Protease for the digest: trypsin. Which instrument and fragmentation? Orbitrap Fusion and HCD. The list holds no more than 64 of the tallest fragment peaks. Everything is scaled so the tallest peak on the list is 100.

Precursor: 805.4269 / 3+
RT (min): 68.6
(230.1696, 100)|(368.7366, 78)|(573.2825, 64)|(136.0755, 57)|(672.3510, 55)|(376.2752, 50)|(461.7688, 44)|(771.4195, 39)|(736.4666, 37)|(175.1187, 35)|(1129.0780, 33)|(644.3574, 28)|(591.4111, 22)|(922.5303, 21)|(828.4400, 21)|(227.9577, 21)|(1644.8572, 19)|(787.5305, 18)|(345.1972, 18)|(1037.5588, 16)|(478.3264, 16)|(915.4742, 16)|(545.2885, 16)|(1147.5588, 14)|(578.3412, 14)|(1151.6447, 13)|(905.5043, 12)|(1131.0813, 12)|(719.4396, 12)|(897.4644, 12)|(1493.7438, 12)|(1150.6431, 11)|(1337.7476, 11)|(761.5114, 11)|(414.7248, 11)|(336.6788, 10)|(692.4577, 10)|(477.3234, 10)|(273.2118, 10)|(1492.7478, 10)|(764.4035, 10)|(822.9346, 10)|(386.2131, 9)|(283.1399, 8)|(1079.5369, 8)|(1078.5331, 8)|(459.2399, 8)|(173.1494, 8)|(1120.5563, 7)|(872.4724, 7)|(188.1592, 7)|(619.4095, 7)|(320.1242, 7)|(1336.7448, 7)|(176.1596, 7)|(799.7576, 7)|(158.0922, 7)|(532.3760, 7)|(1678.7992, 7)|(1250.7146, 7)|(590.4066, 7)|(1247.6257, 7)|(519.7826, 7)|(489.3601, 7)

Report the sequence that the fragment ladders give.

The precursor at m/z 805.4269 with charge 3+ has a neutral mass of 2413.259 Da.

y series, C-terminal residue first, counted from water plus a proton (19.018):
y1 175.1187: +156.1009 = R
y2 532.3760: +357.2573 = K(+229.16)
y4 736.4666: +204.0906 = a gap that may be F + G (this step gives no order)
y(n) 922.5303: +186.0637 = a gap that may be W, or A + D, or E + G (this step gives no order)
y(n) 1037.5588: +115.0285 = D
y(n) 1150.6431: +113.0843 = L/I
y(n) 1336.7448: +186.1017 = a gap that may be S + V (this step gives no order)
Delta mass, final y ion to intact peptide (MH+): 1077.52 = residues not identified by this step

The b series is read from the N-terminus and starts from a proton (1.007):
b1 345.1972: +344.1899 = D with the terminal +229.16
b(n) 459.2399: +114.0427 = a gap consistent with N, or G + G
b(n) 573.2825: +114.0426 = N
b(n) 672.3510: +99.0685 = V
b(n) 771.4195: +99.0685 = V
b(n) 828.4400: +57.0205 = G
b(n) 915.4742: +87.0342 = S
b(n) 1078.5331: +163.0589 = Y
b(n) 1492.7478: +414.2147 = residues not identified by this step
b(n) 1678.7992: +186.0514 = a gap that may be A + D, or E + G (this step gives no order)

Together the steps give (tmt)-D[114.0427]NVVGSY[186.1017]LD[186.0514][204.0906]K(tmt)R, with each open stretch written as its mass. Each L may be isoleucine.

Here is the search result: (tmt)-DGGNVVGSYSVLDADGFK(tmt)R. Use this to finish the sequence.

- GG: calculated 114.043, observed 114.0427
- SV: calculated 186.100, observed 186.1017
- AD: calculated 186.064, observed 186.0514
- GF: calculated 204.090, observed 204.0906
Total: 2413.264 Da calculated, 2413.259 Da from the precursor.

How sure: secure
Interpreted peaks: 136.0755 -> imm Y, 158.0922 -> y1-NH3, 175.1187 -> y1, 230.1696 -> whole tag, 320.1242 -> DGF internal, 345.1972 -> b1, 368.7366 -> y4(2+), 459.2399 -> b3, 461.7688 -> y6(2+), 532.3760 -> y2, 545.2885 -> a4, 573.2825 -> b4, 644.3574 -> a5, 672.3510 -> b5, 719.4396 -> y4-NH3, 736.4666 -> y4, 771.4195 -> b6, 799.7576 -> precursor-NH3(3+), 828.4400 -> b7, 897.4644 -> b8-H2O, 905.5043 -> y6-NH3, 915.4742 -> b8, 922.5303 -> y6, 1037.5588 -> y7, 1078.5331 -> b9, 1079.5369 -> b9 isotope, 1147.5588 -> b10-H2O, 1150.6431 -> y8, 1151.6447 -> y8 isotope, 1336.7448 -> y10, 1337.7476 -> y10 isotope, 1492.7478 -> b13, 1493.7438 -> b13 isotope, 1678.7992 -> b15